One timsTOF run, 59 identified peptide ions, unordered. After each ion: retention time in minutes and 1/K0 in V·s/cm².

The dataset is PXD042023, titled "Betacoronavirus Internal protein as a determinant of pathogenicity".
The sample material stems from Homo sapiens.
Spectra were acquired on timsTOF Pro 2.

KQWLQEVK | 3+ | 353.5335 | 18.3 min | 0.708
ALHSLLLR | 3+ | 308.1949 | 24.1 min | 0.692
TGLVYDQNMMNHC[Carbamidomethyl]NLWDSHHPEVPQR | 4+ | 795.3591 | 35.7 min | 1.013
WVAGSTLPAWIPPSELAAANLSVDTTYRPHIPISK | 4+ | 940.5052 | 50.1 min | 1.138
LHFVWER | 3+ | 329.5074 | 31.2 min | 0.715
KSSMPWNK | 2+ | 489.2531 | 12.7 min | 0.803
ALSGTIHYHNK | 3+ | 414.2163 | 9.8 min | 0.724
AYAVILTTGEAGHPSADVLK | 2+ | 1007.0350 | 37.0 min | 1.272
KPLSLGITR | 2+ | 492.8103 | 20.6 min | 0.853
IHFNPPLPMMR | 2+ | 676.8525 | 39.0 min | 0.981
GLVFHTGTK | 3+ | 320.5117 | 15.2 min | 0.707
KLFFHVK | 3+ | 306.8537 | 16.4 min | 0.692
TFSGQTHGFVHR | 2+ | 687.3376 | 13.3 min | 1.002
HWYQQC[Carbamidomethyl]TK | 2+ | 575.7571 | 9.6 min | 0.885
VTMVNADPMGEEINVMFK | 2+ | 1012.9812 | 48.1 min | 1.217
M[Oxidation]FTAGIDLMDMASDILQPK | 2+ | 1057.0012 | 56.1 min | 1.261
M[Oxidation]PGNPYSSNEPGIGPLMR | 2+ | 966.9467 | 37.2 min | 1.134
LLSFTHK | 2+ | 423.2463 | 17.4 min | 0.790
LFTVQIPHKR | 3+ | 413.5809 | 23.8 min | 0.756
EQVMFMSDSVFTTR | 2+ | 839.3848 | 44.1 min | 1.109
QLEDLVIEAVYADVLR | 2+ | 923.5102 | 56.4 min | 1.164
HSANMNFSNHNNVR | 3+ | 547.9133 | 10.8 min | 0.821
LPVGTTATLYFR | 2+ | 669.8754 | 40.0 min | 0.995
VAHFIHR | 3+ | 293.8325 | 1.6 min | 0.669
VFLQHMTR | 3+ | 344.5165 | 18.0 min | 0.712
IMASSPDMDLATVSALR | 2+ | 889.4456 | 42.9 min | 1.132
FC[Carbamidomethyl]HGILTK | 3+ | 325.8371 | 15.9 min | 0.719
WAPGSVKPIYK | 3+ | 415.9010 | 24.8 min | 0.811
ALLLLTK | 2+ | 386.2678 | 34.6 min | 0.774
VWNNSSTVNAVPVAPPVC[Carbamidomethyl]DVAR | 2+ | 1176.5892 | 40.5 min | 1.273
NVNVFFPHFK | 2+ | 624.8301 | 38.2 min | 0.964
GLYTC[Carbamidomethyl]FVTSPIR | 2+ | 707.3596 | 40.8 min | 1.003
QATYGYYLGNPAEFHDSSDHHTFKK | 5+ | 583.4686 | 27.2 min | 0.851
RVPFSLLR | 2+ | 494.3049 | 31.0 min | 0.872
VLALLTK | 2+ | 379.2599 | 29.8 min | 0.754
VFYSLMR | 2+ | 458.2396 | 33.3 min | 0.833
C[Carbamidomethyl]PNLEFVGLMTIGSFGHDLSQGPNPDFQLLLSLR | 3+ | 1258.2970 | 58.3 min | 1.193
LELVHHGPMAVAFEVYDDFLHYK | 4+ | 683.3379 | 51.1 min | 0.966
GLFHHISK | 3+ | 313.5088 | 9.9 min | 0.690
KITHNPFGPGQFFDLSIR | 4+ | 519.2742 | 42.2 min | 0.863
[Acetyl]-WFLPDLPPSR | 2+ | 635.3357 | 37.4 min | 0.993
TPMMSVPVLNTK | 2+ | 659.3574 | 38.7 min | 0.973
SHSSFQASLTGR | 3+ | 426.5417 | 16.7 min | 0.770
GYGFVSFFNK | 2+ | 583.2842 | 43.8 min | 0.913
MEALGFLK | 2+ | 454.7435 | 38.6 min | 0.800
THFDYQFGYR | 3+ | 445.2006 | 28.3 min | 0.768
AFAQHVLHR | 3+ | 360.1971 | 12.1 min | 0.699
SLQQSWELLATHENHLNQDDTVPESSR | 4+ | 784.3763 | 38.2 min | 0.982
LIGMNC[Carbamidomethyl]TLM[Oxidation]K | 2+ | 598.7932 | 39.5 min | 0.934
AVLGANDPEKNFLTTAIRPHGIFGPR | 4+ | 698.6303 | 41.2 min | 1.007
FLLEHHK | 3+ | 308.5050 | 10.2 min | 0.665
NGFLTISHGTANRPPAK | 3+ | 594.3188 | 19.7 min | 0.868
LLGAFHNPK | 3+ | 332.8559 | 18.5 min | 0.726
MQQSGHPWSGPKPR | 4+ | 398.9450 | 11.8 min | 0.745
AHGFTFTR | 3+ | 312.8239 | 16.3 min | 0.686
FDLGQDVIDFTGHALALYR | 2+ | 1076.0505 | 53.9 min | 1.229
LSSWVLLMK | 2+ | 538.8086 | 44.1 min | 0.855
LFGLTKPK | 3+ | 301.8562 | 22.6 min | 0.712
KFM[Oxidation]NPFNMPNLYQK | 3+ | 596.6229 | 39.2 min | 0.859